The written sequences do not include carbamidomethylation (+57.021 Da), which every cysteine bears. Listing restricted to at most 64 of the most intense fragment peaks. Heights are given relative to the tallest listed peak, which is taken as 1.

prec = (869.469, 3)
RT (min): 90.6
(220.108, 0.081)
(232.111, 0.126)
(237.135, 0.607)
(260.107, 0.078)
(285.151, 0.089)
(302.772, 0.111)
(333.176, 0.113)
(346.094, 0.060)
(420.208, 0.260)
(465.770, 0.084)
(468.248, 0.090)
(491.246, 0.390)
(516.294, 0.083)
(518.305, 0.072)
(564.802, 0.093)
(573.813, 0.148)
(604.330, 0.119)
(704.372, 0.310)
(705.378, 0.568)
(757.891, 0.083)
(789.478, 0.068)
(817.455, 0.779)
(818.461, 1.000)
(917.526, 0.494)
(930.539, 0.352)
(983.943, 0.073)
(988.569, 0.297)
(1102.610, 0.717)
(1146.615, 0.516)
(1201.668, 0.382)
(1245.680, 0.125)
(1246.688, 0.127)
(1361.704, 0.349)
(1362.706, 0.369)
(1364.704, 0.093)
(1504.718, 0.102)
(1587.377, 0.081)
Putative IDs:
#1 VHPALADLLTDVCVNAVLTIASADK, near certain
Formula: C114H192N30O37S; Calculated mass: 2605.3785 Da; Backbone bonds with an ion: 18 of 24; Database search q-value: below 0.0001; Organism: Drosophila melanogaster; Measured neutral mass: 2605.385 Da
Interpreted peaks:
818.46,y8+
817.46,b8+
1102.61,y11+
237.14,b2+
705.38,y7+
1146.62,b11+
917.53,y9+
491.25,y5+
1201.67,y12+
1362.71,y13+ iso1
930.54,b9+
1361.70,y13+
704.37,b7+
988.57,y10+
420.21,y4+
573.81,b11++
1246.69,b12+ iso1
232.11,int. VC-CO
1245.68,b12+
604.33,y6+
333.18,y3+
564.80,b11-H2O++
468.25,int. PALAD
465.77,b9++
516.29,b10++
260.11,int. VC
518.31,b5+

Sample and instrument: The sample material stems from Drosophila melanogaster. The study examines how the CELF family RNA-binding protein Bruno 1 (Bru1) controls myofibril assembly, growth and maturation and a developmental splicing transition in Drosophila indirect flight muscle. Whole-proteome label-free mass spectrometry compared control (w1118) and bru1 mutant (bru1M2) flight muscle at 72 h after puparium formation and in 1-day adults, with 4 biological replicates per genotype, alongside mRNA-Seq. Experimental condition: material: flight muscle. Enzyme used for proteolysis: trypsin. Data were collected with HCD fragmentation on Q Exactive HF.